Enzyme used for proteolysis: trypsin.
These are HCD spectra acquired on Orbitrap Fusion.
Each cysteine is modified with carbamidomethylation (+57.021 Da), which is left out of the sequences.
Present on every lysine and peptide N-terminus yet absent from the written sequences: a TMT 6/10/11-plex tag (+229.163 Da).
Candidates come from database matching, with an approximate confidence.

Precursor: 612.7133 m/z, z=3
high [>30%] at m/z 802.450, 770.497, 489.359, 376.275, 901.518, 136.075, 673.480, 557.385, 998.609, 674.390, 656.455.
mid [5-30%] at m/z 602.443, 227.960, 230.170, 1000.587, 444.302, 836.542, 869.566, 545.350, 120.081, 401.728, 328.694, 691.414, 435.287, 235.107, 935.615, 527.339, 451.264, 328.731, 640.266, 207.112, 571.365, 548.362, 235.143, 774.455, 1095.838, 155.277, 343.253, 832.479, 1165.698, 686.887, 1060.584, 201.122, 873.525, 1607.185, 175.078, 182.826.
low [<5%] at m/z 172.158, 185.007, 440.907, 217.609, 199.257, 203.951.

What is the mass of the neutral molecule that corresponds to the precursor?
Using (m/z − 1.00728) × 3, the mass is 1835.118 Da.

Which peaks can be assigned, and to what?
376.275 is y1+, 489.359 is y2+, 602.443 is y3+, 673.480 is y4+, 836.542 is y5+, 935.615 is y6+, 343.253 is b1+, 444.302 is b2+, 545.350 is b3+, 674.390 is b4+, 802.450 is b5+, 901.518 is b6+, 1000.587 is b7+, 656.455 is y4-NH3+, 328.731 is y4-NH3++, 527.339 is b3-H2O+, 774.455 is a5+, 873.525 is a6+, 207.112 is internal YA-CO, 235.107 is internal YA, 136.075 is Imm-Y, 230.170 is tag ion

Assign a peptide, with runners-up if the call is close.
LTTEQVVYAIIK
Estimated confidence: 99%
Not ruled out: none in contention

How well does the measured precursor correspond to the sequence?
The theoretical value, m/z 612.7131, yields a relative error of +0.4 ppm.

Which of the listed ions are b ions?
b1, b2, b3, b4, b5, b6 and b7.

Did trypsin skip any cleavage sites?
No missed cleavages.